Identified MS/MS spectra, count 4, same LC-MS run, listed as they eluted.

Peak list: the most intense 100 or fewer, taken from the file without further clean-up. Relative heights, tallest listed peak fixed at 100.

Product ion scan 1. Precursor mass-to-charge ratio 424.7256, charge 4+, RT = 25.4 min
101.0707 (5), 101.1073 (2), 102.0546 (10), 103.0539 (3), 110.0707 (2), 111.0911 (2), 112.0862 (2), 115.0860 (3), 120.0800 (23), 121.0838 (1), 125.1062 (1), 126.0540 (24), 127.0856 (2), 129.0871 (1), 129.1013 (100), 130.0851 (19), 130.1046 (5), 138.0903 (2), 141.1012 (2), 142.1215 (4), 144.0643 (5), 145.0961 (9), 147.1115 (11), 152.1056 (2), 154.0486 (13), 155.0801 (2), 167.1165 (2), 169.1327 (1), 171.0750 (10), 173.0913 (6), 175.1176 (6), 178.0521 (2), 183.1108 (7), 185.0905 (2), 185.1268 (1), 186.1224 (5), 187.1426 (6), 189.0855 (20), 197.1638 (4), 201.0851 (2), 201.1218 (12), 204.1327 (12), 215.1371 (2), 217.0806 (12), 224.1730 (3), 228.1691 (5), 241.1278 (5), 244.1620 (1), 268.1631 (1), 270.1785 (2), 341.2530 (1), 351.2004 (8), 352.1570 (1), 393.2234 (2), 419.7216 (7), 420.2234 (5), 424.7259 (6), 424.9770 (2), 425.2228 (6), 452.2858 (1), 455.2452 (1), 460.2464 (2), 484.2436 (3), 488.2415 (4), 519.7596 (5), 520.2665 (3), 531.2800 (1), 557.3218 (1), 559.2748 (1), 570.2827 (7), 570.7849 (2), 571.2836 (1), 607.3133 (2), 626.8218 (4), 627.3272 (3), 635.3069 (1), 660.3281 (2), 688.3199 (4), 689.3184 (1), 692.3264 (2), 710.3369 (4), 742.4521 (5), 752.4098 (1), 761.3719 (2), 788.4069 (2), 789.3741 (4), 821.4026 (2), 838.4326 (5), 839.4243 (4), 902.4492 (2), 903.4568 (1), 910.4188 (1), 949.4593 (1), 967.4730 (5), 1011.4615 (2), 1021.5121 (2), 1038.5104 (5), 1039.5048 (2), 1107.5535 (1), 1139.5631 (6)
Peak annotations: y1 +K 147.11; y2 +G 204.13; y3 +F 351.20; y7 838.43; y7^2 419.72; y8 +E 967.47; y8^2 484.24; y9 +A 1038.51; y9^2 519.76; y10 +T 1139.56; y10^2 570.28; y11^2 +L 626.82; b2 +SE 217.08; b5 +VKL 557.32; y1-H2O 129.10; y1-NH3 130.09; y2-H2O 186.12; y7-NH3 821.40; y8-H2O 949.46; a2 189.09; precursor^4 424.73; VKL internal 341.25; ETRT internal 488.24; immonium K 101.11; immonium E 102.05; immonium R-NH3 112.09; immonium F 120.08; immonium F 13C 121.08; y1-H2O 13C 130.10; y7^2 13C 420.22; precursor^4 13C 424.98; y10^2 13C 570.78; y10^2 13C2 571.28; y11^2 13C 627.33; y9 13C 1039.50
Candidate: SEVKLTAETRTEFGK, confident, 99%
Intensity explained: 58% | Taxon: Streptomyces coelicolor

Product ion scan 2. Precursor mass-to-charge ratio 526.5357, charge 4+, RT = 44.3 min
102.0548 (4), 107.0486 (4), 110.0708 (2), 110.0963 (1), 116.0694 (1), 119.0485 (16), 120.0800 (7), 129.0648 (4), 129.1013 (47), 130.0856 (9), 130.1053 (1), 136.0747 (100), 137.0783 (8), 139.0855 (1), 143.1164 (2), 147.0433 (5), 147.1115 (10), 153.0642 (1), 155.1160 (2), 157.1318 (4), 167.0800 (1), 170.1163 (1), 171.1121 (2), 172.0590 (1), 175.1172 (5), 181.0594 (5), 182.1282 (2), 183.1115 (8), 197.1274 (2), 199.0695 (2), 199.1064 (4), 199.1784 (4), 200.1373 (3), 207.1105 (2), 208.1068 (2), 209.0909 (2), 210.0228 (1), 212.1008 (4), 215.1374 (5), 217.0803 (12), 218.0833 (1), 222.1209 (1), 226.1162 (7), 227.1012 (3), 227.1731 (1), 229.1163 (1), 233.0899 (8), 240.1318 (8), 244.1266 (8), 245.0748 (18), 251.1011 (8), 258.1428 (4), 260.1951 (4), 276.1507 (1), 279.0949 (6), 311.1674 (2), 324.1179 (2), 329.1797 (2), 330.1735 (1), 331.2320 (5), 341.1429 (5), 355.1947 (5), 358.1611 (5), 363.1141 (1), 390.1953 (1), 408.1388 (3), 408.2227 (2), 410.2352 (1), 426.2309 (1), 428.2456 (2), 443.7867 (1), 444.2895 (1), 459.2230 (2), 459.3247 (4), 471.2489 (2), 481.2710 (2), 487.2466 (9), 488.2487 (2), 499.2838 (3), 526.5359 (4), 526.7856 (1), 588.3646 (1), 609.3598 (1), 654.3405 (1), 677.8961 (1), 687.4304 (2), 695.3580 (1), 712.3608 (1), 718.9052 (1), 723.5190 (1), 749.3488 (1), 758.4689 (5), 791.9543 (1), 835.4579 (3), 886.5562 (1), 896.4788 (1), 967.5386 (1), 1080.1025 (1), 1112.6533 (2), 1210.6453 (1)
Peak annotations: y1 +K 147.11; y2 +I 260.20; y3 +A 331.23; y4 +K 459.32; y5 +E 588.36; y6 +V 687.43; y7 +A 758.47; y8 +K 886.56; y8^2 443.79; y10 +PE 1112.65; y12^2 +KN 677.90; y14^2 +LD 791.95; b2 +YD 279.09; b3 +E 408.14; y1-H2O 129.10; y1-NH3 130.09; a2 251.10; precursor^4 526.54; EKA-H2O internal 311.17; EKA internal 329.18; NPE internal 341.14; PEK internal 355.19; PEKA internal 426.23; EKAV internal 428.25; LDKN internal 471.25; PEKAVE internal 654.34; immonium E 102.05; immonium Y 136.07; y1-H2O 13C 130.11; immonium Y 13C 137.08; y8^2 13C 444.29; precursor^4 13C 526.79
Candidate: YDELLDKNPEKAVEKAIK, confident, 99%
Intensity explained: 52% | Taxon: Streptomyces coelicolor

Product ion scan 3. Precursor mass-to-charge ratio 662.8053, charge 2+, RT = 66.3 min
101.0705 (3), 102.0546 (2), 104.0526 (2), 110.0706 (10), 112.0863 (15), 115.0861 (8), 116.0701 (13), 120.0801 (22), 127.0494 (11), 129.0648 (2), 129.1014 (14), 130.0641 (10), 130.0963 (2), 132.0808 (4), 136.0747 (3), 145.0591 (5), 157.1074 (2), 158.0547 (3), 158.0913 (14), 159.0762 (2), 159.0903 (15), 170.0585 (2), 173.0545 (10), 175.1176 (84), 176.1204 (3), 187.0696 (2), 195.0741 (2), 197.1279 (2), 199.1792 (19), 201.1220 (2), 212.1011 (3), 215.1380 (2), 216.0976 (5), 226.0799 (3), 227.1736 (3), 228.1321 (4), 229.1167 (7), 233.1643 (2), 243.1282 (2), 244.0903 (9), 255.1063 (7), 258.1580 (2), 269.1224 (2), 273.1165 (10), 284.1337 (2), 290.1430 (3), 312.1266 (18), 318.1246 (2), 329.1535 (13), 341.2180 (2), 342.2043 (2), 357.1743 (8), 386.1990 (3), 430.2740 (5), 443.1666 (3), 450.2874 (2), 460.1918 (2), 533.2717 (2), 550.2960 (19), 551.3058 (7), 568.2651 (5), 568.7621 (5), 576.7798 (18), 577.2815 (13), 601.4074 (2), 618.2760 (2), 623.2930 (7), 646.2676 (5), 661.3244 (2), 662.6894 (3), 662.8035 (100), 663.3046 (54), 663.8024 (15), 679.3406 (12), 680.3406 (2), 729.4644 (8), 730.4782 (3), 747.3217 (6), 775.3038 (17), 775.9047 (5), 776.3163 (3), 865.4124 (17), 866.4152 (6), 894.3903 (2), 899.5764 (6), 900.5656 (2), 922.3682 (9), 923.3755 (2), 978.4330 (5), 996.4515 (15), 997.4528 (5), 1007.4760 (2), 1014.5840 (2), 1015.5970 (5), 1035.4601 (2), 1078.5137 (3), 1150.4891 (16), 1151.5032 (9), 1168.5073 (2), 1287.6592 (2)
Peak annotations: y1 +R 175.12; y2 +D 290.14; y4 +FL 550.30; y5 +E 679.34; y6 +W 865.41; y7 +M 996.45; y8^2 +R 576.78; b2 +GD 173.05; b3 +R 329.15; b4 +M 460.19; b5 +W 646.27; b6 +E 775.30; b7 +F 922.37; b8 +L 1035.46; b9 +D 1150.49; y1-H2O 157.11; y1-NH3 158.09; y2-NH3 273.12; y3-NH3 386.20; y4-NH3 533.27; y7-H2O 978.43; y8-NH3^2 568.27; b3-NH3 312.13; b4-NH3 443.17; a2 145.06; a5 618.28; a6 747.32; a7 894.39; precursor^2 662.80; LD-CO internal 201.12; LD internal 229.12; MW internal 318.12; immonium E 102.05; immonium M 104.05; immonium R-NH3 112.09; immonium F 120.08; immonium W 159.09; y1 13C 176.12; y8-NH3^2 13C 568.76; y8^2 13C 577.28; precursor^2 13C 663.30; precursor^2 13C2 663.80; y5 13C 680.34; y6 13C 866.42; b7 13C 923.38; y7 13C 997.45
Candidate: GDRMWEFLDR, confident, 99%
Intensity explained: 70% | Taxon: Streptomyces coelicolor

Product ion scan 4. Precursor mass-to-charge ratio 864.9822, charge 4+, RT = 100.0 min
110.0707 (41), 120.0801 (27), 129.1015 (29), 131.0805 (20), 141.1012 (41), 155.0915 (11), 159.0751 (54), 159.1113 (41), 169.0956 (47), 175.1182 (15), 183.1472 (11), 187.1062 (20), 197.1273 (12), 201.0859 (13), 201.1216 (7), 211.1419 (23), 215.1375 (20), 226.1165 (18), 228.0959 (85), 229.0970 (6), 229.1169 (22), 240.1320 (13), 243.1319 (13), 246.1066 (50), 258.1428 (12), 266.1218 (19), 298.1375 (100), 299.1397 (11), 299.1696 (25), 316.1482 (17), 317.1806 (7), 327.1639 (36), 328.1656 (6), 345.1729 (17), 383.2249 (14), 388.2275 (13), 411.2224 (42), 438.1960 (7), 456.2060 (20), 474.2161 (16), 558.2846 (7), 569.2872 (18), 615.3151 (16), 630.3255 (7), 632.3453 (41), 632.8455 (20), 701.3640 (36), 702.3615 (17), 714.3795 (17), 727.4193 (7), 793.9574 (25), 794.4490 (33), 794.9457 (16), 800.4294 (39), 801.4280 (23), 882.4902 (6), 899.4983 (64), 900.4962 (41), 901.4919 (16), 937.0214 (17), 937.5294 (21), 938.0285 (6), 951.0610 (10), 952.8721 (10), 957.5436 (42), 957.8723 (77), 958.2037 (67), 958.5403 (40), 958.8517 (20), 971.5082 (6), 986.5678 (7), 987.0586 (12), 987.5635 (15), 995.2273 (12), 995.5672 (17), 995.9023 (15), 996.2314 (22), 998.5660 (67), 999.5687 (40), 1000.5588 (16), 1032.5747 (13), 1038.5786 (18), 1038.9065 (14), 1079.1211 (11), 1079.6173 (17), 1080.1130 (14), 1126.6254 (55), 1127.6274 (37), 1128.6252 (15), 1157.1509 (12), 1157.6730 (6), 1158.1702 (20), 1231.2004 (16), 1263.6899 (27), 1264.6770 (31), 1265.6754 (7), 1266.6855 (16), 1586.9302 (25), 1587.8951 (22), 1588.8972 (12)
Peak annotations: y1 +R 175.12; y4 +AAA 388.23; y6 +QN 630.33; y7 +A 701.36; y8 +V 800.43; y9 +V 899.50; y10 +V 998.57; y11 +Q 1126.63; y12 +H 1263.69; y12^2 632.35; y15^2 +PLI 793.96; y20^2 1079.12; y22^2 +GV 1157.15; y27^3 957.54; y28^3 +L 995.23; b2 +TG 159.08; b3 +S 246.11; b4 +V 345.17; b5 +E 474.22; b3-H2O 228.10; b4-H2O 327.16; b5-H2O 456.21; b6-H2O 569.29; b20-NH3^2 1032.57; a2 131.08; a4 317.18; PA-CO internal 141.10; SV-CO internal 159.11; PA internal 169.10; LP-CO internal 183.15; SV internal 187.11; AE internal 201.09; IS internal 201.12; LP internal 211.14; EL-CO internal 215.14; VE internal 229.12; EK-H2O internal 240.13; EL internal 243.13; EK internal 258.14; HQ internal 266.12; PAE internal 298.14; VAQ internal 299.17; SVE internal 316.15; ELPA internal 411.22; PAEIF internal 558.28; immonium H 110.07; immonium F 120.08; b3-H2O 13C 229.10; PAE internal 13C 299.14; b4-H2O 13C 328.17; y12^2 13C 632.85; y7 13C 702.36; y8 13C 801.43; y9 13C 900.50; y9 13C2 901.49; y27^3 13C 957.87; y27^3 13C2 958.20; y27^3 13C3 958.54; y28^3 13C 995.57; y28^3 13C2 995.90; y28^3 13C3 996.23; y10 13C 999.57; y20^2 13C 1079.62; y20^2 13C2 1080.11; y11 13C 1127.63; y11 13C2 1128.63
Candidate: TGSVELPAEIFGVEKISIPLIHQVVVAQNAAAR, confident, 99%
Intensity explained: 78% | Taxon: Streptomyces coelicolor

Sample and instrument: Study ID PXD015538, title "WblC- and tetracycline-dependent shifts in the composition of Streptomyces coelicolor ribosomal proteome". Sample source (organism): Streptomyces coelicolor A3(2). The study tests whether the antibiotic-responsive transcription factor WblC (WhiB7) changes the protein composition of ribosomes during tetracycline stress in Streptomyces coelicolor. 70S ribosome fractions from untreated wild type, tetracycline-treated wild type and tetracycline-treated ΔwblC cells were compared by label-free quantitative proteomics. Experimental condition: strain: A3(2); material: 70S ribosome fraction; genotype: wild type; treatment: untreated. Digestion protease: trypsin. Acquisition: HCD on Q Exactive.